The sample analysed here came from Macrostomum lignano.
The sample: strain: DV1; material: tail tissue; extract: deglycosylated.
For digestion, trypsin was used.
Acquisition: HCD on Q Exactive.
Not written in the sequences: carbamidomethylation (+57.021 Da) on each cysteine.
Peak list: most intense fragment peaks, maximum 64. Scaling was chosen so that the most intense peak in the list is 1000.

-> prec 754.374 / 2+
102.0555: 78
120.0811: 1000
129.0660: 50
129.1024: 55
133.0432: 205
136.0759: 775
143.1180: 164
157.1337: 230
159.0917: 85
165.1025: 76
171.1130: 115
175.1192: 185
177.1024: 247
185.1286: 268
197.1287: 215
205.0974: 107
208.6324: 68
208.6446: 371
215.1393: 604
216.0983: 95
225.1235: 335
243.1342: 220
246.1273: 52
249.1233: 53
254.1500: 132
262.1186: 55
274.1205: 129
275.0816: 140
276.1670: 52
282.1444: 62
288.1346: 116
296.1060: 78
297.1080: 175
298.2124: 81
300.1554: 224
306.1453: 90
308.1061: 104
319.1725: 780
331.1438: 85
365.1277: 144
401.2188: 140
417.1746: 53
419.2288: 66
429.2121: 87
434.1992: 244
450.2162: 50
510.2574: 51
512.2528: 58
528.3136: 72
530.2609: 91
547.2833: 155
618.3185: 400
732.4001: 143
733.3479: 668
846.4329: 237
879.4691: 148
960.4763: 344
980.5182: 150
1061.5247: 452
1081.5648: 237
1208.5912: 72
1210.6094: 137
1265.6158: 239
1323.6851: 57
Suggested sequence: ELGFTNIDAIDGSR
Match probability: 0.99
Mods: none | Elemental formula: C64H102N18O24 | Monoisotopic mass: 1506.7314 Da | Stretches of unproven order: E1-L2, G12-S13
Peak labels: 175.1192 [y1+], 319.1725 [y3+], 434.1992 [y4+], 547.2833 [y5+], 618.3185 [y6+], 733.3479 [y7+], 846.4329 [y8+], 960.4763 [y9+], 1061.5247 [y10+], 1208.5912 [y11+], 1265.6158 [y12+], 243.1342 [b2+], 300.1554 [b3+], 417.1746 [y4-NH3+], 225.1235 [b2-H2O+], 282.1444 [b3-H2O+], 429.2121 [b4-H2O+], 530.2609 [b5-H2O+], 102.0555 [a1+], 215.1393 [a2+], 143.1180 [int(LG-CO)], 157.1337 [int(AI-CO)], 171.1130 [int(LG)], 177.1024 [int(GF-CO)], 185.1286 [int(AI)], 205.0974 [int(GF)], 216.0983 [int(TN)], 249.1233 [int(FT)], 288.1346 [int(GFT-H2O)], 306.1453 [int(GFT)], 419.2288 [int(LGFT)], 120.0811 [imm(F)]